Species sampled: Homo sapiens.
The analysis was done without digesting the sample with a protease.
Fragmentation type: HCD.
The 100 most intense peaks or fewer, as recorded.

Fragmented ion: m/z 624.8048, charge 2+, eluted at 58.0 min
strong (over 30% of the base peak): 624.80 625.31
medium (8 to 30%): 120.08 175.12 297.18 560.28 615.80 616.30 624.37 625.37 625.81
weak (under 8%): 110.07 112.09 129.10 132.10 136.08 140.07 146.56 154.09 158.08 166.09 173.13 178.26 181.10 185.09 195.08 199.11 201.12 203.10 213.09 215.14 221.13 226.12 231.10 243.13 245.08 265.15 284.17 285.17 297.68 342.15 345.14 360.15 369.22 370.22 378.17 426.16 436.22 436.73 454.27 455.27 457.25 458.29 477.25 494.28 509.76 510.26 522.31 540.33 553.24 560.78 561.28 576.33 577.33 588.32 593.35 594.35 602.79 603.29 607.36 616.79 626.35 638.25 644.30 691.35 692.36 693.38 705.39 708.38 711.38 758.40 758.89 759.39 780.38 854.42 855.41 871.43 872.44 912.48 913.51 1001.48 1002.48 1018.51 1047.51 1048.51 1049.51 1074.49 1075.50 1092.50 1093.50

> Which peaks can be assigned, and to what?
| m/z | ion |
|---|---|
| 112.09 | Imm-R-NH3 |
| 120.08 | Imm-F |
| 136.08 | Imm-Y |
| 175.12 | y1 |
| 203.10 | a2 |
| 213.09 | b2-H2O |
| 231.10 | b2 |
| 297.18 | y4++ |
| 297.68 | y4++ isotope |
| 360.15 | b3-H2O |
| 378.17 | b3 |
| 426.16 | int. FYD |
| 436.22 | y6++ |
| 436.73 | y6++ isotope |
| 477.25 | y3-NH3 |
| 494.28 | y3 |
| 509.76 | y7++ |
| 510.26 | y7++ isotope |
| 560.28 | y8++ |
| 560.78 | y8++ isotope |
| 561.28 | y8++ 2nd isotope |
| 576.33 | y4-NH3 |
| 577.33 | y4-NH3 isotope |
| 593.35 | y4 |
| 594.35 | y4 isotope |
| 615.80 | precursor-H2O++ |
| 616.30 | precursor-H2O++ isotope |
| 624.80 | precursor++ |
| 625.31 | precursor++ isotope |
| 625.81 | precursor++ 2nd isotope |
| 638.25 | b5-H2O |
| 691.35 | y5-NH3 |
| 692.36 | y5-NH3 isotope |
| 708.38 | y5 |
| 854.42 | y6-NH3 |
| 871.43 | y6 |
| 872.44 | y6 isotope |
| 1001.48 | y7-NH3 |
| 1002.48 | y7-NH3 isotope |
| 1018.51 | y7 |
| 1074.49 | b8 |
| 1075.50 | b8 isotope |

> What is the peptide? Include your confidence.
ETFYDVYRR
Reliability: 0.99

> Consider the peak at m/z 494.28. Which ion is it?
m/z: 494.28 | Ion: y3 | Description: the last 3 residues (YRR), charge 1+